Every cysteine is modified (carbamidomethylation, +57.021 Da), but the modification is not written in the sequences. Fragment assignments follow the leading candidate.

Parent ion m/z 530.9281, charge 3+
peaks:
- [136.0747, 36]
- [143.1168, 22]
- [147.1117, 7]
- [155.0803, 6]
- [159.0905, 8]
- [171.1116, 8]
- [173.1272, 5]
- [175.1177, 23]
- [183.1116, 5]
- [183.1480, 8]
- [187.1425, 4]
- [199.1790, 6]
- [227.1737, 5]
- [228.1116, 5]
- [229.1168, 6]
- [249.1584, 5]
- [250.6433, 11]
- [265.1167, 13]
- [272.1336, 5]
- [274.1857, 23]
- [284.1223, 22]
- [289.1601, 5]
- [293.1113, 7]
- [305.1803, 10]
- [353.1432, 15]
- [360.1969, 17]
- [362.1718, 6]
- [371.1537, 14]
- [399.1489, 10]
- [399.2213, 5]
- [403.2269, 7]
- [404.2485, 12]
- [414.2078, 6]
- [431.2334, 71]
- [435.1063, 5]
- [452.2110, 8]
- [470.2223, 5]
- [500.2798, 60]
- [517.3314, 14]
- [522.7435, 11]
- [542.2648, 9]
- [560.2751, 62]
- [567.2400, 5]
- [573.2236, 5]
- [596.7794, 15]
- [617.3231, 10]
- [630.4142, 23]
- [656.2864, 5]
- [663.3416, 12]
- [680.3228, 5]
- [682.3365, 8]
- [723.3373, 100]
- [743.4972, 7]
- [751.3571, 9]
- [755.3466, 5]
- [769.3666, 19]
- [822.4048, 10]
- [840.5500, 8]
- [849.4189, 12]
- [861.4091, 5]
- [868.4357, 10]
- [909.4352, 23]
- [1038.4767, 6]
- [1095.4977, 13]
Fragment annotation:
y1 +R: 175.1177
y2 +N: 289.1601
y3 +A: 360.1969
y4 +A: 431.2334
y5 +E: 560.2751
y6 +Y: 723.3373
y6++: 362.1718
y7 +V: 822.4048
y8 +S: 909.4352
y9 +E: 1038.4767
y10 +G: 1095.4977
y11++ +P: 596.7794
b2 +GL: 171.1116
b4 +ID: 399.2213
b7 +PGE: 682.3365
b8 +S: 769.3666
b9 +V: 868.4357
y2-NH3: 272.1336
y4-NH3: 414.2078
y5-H2O: 542.2648
b8-H2O: 751.3571
a2: 143.1168
internal-PG: 155.0803
internal-LI-CO: 199.1790
internal-LI: 227.1737
internal-ID: 229.1168
internal-YE-CO: 265.1167
internal-PGE: 284.1223
internal-YE: 293.1113
internal-PGES: 371.1537
internal-DPGE: 399.1489
internal-PGESV: 470.2223
immonium Y: 136.0747
Peptide: GLIDPGESVYEAANR
Est. probability: 99%
Next best: none found
Molecular formula: C68H107N19O25
Calculated monoisotopic mass: 1589.7686 Da
Error: -3.8 ppm
Explained intensity: 64%
Observed mass: 1589.762 Da

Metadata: The protein sample was treated with trypsin for digestion. The fragmentation method was HCD, and the measurements were made on Orbitrap Fusion Lumos.